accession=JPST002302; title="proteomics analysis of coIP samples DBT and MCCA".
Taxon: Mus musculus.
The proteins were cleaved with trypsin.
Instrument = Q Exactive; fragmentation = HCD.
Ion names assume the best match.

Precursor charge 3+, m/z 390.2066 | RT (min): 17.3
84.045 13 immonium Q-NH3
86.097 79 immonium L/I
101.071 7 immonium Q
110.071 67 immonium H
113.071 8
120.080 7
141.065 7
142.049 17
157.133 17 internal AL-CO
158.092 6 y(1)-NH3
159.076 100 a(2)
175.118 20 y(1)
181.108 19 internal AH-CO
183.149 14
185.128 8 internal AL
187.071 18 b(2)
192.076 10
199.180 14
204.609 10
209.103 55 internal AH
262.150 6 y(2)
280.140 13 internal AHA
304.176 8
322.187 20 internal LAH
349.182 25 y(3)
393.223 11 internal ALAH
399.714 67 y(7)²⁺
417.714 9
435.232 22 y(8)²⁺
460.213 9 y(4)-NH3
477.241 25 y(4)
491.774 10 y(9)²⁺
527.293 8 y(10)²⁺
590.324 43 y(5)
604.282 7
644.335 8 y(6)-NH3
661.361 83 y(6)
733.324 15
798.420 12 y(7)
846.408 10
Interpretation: N(deam)ALAHALQSSR [confident, 99%]
PTMs: deamidation on N1 | Molecular formula: C48H81N17O17 | Calculated monoisotopic mass: 1167.5996 Da | Precursor error: -1.4 ppm | Share of listed intensity explained: 85% | Observed mass: 1167.598 Da